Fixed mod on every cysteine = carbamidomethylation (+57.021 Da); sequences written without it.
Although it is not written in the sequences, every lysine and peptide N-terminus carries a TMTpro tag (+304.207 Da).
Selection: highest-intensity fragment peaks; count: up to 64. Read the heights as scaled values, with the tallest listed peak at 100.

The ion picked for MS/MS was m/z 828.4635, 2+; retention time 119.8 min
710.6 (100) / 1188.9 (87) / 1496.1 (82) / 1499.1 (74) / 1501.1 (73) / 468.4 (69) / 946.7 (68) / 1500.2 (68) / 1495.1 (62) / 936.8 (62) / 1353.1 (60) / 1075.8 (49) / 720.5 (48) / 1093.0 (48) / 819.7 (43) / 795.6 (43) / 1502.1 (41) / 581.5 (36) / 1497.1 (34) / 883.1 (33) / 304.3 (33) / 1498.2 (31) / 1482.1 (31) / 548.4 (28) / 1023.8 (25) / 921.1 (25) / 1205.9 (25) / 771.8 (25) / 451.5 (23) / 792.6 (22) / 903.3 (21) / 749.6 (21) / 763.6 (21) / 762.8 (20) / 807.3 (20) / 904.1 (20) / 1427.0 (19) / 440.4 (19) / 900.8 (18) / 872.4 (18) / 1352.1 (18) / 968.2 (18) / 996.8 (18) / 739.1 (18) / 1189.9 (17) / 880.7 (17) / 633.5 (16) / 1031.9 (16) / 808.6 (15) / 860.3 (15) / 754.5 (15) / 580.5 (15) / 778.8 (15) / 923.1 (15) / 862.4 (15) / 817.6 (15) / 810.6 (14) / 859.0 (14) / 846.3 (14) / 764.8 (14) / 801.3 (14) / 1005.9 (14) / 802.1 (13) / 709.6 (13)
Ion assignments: {"304.3": "y2", "440.4": "a1", "468.4": "b1", "581.5": "b2", "633.5": "y5", "710.6": "b3", "720.5": "y6", "819.7": "parent-H2O^2", "936.8": "b5", "946.7": "y8", "1023.8": "b6", "1075.8": "y9", "1188.9": "y10", "1189.9": "y10 13C", "1205.9": "b8-H2O", "1353.1": "b9", "1482.1": "b10"}
Rank 1: YLELISSIEER
Reliability: very strong
Alternatives: none found
Modifications: only the fixed ones
Chemical formula: C68[13C]7H123N15[15N]2O24
Mass error: +1.3 ppm
Matched intensity: 39%
Cleavages seen: 7 of 10
Source protein: Intraflagellar transport protein 122 homolog (IFT122, Q9HBG6)
Residues: 674-684
Species: Homo sapiens
Observed mass: 1654.912 Da
Order taken from the database: S7-E9

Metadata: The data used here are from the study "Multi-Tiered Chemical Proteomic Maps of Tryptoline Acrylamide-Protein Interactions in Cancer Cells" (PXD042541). Source species: Homo sapiens. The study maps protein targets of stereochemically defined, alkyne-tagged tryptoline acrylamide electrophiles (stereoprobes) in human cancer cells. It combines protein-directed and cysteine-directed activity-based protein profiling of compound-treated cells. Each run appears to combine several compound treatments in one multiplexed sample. The digesting enzyme was trypsin. The data were collected using CID fragmentation. MS2 resolution: low (0.5 m/z tolerance).